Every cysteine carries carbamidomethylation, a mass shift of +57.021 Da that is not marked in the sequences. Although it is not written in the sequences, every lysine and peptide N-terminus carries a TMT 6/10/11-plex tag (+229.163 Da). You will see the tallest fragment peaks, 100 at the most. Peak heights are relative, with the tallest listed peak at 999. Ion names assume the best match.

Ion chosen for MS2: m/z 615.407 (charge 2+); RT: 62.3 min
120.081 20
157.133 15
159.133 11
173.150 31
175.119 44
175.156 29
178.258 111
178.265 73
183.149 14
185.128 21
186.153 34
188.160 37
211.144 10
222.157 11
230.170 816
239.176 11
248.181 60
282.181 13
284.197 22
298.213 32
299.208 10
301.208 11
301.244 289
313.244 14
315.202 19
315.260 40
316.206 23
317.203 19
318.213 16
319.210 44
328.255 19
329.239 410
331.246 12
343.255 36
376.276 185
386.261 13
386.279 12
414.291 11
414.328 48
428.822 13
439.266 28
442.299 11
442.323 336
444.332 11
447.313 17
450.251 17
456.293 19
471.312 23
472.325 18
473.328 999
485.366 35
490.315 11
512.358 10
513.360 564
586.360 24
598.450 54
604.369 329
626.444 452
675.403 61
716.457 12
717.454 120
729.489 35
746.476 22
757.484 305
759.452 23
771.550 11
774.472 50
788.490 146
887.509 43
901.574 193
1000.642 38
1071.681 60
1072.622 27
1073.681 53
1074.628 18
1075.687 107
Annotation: y1 = 376.276; y2 = 473.328; y3 = 604.369; y4 = 717.454; y5 = 788.490; y6 = 901.574; b1 = 329.239; b2 = 442.323; b3 = 513.360; b4 = 626.444; b5 = 757.484; y3-18 = 586.360; a1 = 301.244; a2 = 414.328; a3 = 485.366; a4 = 598.450; a5 = 729.489; int LA-28 = 157.133; int LA = 185.128; int LAI = 298.213; intact tag = 230.170
Top candidate: VLAIMPK
Match confidence: 0.99
Not ruled out: none
Chemical formula: C52[13C]8H106N10[15N]2O12S
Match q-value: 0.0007
Measured neutral mass: 1228.799 Da

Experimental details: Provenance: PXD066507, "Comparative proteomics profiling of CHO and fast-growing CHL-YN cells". The analysed material came from Cricetulus griseus. Conditions of this sample: tmt channels: CHO-K1-IgG cells, CHL-YN-IgG cells, lung tissue (triplicates); fraction: 23. Protease: trypsin. Peptides were fragmented with HCD and the spectra were recorded on Orbitrap Fusion Lumos.